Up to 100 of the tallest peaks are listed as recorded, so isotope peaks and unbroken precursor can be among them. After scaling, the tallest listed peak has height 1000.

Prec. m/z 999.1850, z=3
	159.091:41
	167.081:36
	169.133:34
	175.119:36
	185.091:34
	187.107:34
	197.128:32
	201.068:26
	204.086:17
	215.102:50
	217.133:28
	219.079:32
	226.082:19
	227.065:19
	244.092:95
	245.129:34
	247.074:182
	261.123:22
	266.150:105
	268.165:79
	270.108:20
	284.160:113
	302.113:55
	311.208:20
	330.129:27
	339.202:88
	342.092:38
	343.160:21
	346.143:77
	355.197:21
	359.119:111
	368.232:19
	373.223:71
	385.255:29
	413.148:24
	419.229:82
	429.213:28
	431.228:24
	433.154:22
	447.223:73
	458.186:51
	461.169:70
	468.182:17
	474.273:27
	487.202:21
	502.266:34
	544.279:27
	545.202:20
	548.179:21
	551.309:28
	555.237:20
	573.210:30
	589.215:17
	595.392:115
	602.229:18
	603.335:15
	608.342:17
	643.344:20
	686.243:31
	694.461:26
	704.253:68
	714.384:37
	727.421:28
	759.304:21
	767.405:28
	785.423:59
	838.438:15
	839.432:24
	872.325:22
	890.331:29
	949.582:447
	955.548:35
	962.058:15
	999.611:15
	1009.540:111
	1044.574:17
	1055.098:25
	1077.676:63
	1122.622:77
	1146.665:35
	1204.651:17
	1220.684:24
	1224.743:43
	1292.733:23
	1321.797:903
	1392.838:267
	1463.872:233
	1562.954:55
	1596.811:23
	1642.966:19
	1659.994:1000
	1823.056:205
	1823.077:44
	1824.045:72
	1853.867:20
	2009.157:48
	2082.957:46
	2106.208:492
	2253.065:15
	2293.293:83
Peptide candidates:
  MDVDQDWPSVYPVAAPFKPSAVPLPIR - high
Mods: none
Calculated monoisotopic mass: 2994.5314 Da
Matched intensity: 81%
Bonds covered: 19 of 26
Observed mass: 2994.533 Da
Order not fixed by the main ion series: M1-D2, Q5-D6, S9-V10, P19-A21, P23-L24, P25-I26
Explained peaks:
159.09: imm W
167.08: internal PS-H2O
169.13: internal PV-CO
175.12: y1
185.09: internal PS
187.11: internal SV
197.13: internal PV
215.10: internal DV
217.13: internal PF-CO
219.08: a2
244.09: internal DQ
245.13: internal PF
247.07: b2
261.12: internal YP
266.15: internal PSV-H2O
268.17: internal PVA
284.16: internal PSV
302.11: internal DW
330.13: internal DVD
339.20: internal PVAA
343.16: internal VDQ
346.14: b3
355.20: internal PSAV
359.12: internal DQD
368.23: y3-NH3
373.22: internal PFK
385.26: y3
431.23: internal YPVA
447.22: internal PSVY
458.19: internal DVDQ
461.17: b4
544.28: internal PSVYP
545.20: internal DQDW
595.39: y5
643.34: internal PSVYPV
686.24: b6-H2O
694.46: y6
704.25: b6
872.33: b7-H2O
890.33: b7
949.58: y9
1077.68: y10
1224.74: y11
1321.80: y12
1392.84: y13
1463.87: y14
1562.95: y15
1642.97: y16-NH3
1659.99: y16
1823.06: y17
1824.05: y17 13C
2009.16: y19
2106.21: y20

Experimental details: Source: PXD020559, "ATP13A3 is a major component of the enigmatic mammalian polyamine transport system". Source organism: Cricetulus griseus. Sample conditions: strain: CHO cells; material: cells; extract: membrane fraction. The proteins had been digested by trypsin. Instrument | Q Exactive HF. Where isotope peaks gave a fragment's charge, it was converted to its singly charged m/z.